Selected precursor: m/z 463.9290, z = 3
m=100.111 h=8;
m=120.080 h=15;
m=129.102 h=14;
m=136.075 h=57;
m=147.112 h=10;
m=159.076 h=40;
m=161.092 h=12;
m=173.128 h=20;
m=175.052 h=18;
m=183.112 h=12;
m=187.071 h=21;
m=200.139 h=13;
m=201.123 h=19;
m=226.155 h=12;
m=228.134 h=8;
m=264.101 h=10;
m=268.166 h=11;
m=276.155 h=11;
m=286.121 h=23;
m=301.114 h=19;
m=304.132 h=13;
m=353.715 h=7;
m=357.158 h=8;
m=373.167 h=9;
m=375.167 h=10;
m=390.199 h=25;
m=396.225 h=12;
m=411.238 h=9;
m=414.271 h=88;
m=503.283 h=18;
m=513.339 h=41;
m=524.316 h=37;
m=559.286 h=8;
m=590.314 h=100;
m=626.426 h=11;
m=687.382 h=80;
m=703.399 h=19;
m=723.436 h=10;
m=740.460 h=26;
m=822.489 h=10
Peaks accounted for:
| m/z | ion |
|---|---|
| 147.112 | y1 +K |
| 276.155 | y2 +E |
| 390.199 | y3 +N |
| 503.283 | y4 +L |
| 590.314 | y5 +S |
| 703.399 | y6 +I |
| 226.155 | b2 +KP |
| 411.238 | b4 +QG |
| 524.316 | b5 +L |
| 687.382 | b6 +Y |
| 129.102 | y1-18 |
| 373.167 | y3-17 |
| 173.128 | IS-28 internal |
| 183.112 | IS-18 internal |
| 200.139 | LN-28 internal |
| 201.123 | IS internal |
| 228.134 | LN internal |
| 396.225 | PQGL internal |
| 559.286 | PQGLY internal |
| 136.075 | imm(Y) |
First choice: KPQGLYISLNEK - almost certain, 99%
Modified residues: none | Calculated mass: 1388.7664 Da | Matched intensity: 55% | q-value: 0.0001 | Source protein: NADP-dependent malic enzyme 2 (NADP-ME2, Q9LYG3) | Species: Arabidopsis thaliana

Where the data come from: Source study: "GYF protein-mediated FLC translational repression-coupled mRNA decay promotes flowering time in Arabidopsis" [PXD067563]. Species sampled: Arabidopsis thaliana. Peptides were produced with trypsin as the protease. MS2 spectra: HCD, acquired on Orbitrap Eclipse.